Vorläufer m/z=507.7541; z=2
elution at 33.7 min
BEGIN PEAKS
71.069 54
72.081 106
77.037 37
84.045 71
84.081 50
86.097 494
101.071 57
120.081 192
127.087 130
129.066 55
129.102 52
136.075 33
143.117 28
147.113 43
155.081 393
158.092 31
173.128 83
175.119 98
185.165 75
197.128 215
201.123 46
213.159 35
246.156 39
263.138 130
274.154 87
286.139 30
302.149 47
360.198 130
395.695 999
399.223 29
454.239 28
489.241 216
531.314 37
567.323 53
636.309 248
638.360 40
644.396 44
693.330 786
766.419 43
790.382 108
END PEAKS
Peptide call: (pyro)-QIPGFENAR (99%)
Intensity explained: 78% | Bonds covered: 7 of 8 | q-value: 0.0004 | Organism: Tepidanaerobacter acetatoxydans | Observed mass: 1013.494 Da | Residues whose order the peaks leave open: Q1-I2
Ion assignments: a(1) = 84.045 | L/I immonium = 86.097 | Q immonium = 101.071 | F immonium = 120.081 | int(PG-CO) = 127.087 | int(PG) = 155.081 | y(1)-NH3 = 158.092 | y(1) = 175.119 | a(2) = 197.128 | y(2) = 246.156 | int(PGF) = 302.149 | y(3) = 360.198 | y(7)²⁺ = 395.695 | y(4) = 489.241 | y(5) = 636.309 | y(6) = 693.330 | y(7) = 790.382

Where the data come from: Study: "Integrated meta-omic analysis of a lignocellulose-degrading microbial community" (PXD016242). The sample: organism: SEM1b microbial consortium (Ruminiclostridium thermocellum, Coprothermobacter proteolyticus, Methanothermobacter thermautotrophicus and others); material: cells from culture; medium: spruce cellulose medium; time: 13 h. The proteins were cleaved with trypsin. Fragmentation by HCD; spectra measured on Q Exactive.